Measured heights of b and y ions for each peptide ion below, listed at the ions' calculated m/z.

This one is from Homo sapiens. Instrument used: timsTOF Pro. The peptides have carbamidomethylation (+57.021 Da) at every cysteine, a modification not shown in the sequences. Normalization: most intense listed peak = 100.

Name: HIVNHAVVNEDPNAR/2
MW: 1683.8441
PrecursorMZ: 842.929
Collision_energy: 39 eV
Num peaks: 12
457.252 65 y4
464.262 35 b4
572.279 33 y5
601.320 57 b5
672.358 56 b6
771.426 100 b7
815.364 36 y7
914.433 14 y8
1013.501 57 y9
1084.538 14 y10
1113.580 60 b10
1221.597 49 y11

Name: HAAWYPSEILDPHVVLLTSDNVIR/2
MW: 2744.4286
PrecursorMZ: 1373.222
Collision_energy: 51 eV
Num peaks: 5
466.220 88 b4
501.314 100 y4
629.283 24 b5
1055.495 24 b9
1283.605 24 b11

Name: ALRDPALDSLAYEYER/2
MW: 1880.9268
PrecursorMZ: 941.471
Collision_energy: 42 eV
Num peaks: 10
304.162 27 y2
341.230 74 b3
456.257 52 b4
467.225 27 y3
830.368 29 y6
852.457 100 b8
943.452 49 y7
1030.484 29 y8
1052.573 31 b10
1415.717 14 b13

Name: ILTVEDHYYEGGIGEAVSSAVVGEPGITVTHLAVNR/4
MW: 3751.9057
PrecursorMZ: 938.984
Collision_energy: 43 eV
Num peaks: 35
328.223 53 b3
405.733 46 y7++
459.267 54 y4
505.791 37 y9++
562.333 56 y10++
572.352 52 y5
639.370 100 y12++
689.320 24 b12++
709.410 56 y6
732.402 67 y14++
745.862 31 b13++
774.372 44 b14++
781.936 37 y15++
808.420 10 b7
810.458 41 y7
831.470 18 y16++
838.894 35 b15++
866.989 19 y17++
874.412 19 b16++
909.526 8 y8
910.505 38 y18++
923.947 9 b17++
954.021 66 y19++
967.463 61 b18++
1003.555 43 y20++
1010.574 50 y9
1096.031 8 b21++
1103.595 8 y22++
1132.106 31 y23++
1134.547 16 b9
1188.648 78 y24++
1263.589 9 b10
1277.732 16 y12
1287.124 32 b25++
1377.632 22 b12

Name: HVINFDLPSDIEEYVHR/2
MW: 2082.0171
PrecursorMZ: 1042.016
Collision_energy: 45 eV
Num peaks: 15
237.135 86 b2
312.178 56 y2
350.219 58 b3
411.246 99 y3
464.262 51 b4
574.310 47 y4
611.330 100 b5
703.352 55 y5
726.357 27 b6
832.395 69 y6
839.441 61 b7
936.494 71 b8
945.479 27 y7
1244.591 73 y10
1357.675 24 y11

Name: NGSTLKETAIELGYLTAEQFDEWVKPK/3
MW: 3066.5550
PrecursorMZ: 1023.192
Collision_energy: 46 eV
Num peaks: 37
244.166 30 y2
372.261 64 y3
416.214 27 b8++
451.243 50 y7++
451.733 60 b9++
471.329 47 y4
508.275 59 b10++
572.796 49 b11++
588.806 40 y9++
601.330 45 b6
629.338 25 b12++
653.327 50 y10++
657.408 10 y5
657.849 46 b13++
688.846 24 y11++
730.373 10 b7
739.370 53 y12++
739.380 61 b14++
786.451 31 y6
795.912 26 y13++
795.922 49 b15++
831.421 24 b8
846.446 100 b16++
877.443 30 y14++
901.478 31 y7
902.458 57 b9
1015.542 11 b10
1048.546 12 y8
1084.050 28 b20++
1144.584 30 b11
1169.602 23 y20++
1305.647 44 y10
1314.690 40 b13
1348.658 32 b24++
1376.684 22 y11
1477.732 30 y12
1590.816 59 y13

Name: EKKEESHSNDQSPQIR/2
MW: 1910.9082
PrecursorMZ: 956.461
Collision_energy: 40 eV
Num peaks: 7
513.314 100 y4
644.325 13 b5
728.405 62 y6
955.448 78 b8
957.475 57 y8
1181.566 55 y10
1526.683 28 y13

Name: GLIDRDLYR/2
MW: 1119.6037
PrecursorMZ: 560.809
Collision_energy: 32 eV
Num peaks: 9
284.197 49 b3
338.182 40 y2
451.266 100 y3
555.325 20 b5
566.293 57 y4
670.352 77 b6
783.436 64 b7
837.421 9 y6
946.499 42 b8

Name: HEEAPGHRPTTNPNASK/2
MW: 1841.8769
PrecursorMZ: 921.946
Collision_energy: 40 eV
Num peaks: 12
267.109 78 b2
396.151 41 b3
467.188 100 b4
516.278 19 y5
630.321 51 y6
731.368 42 y7
758.322 39 b7
914.423 54 b8
929.469 19 y9
1085.570 9 y10
1213.571 17 b11
1376.703 22 y13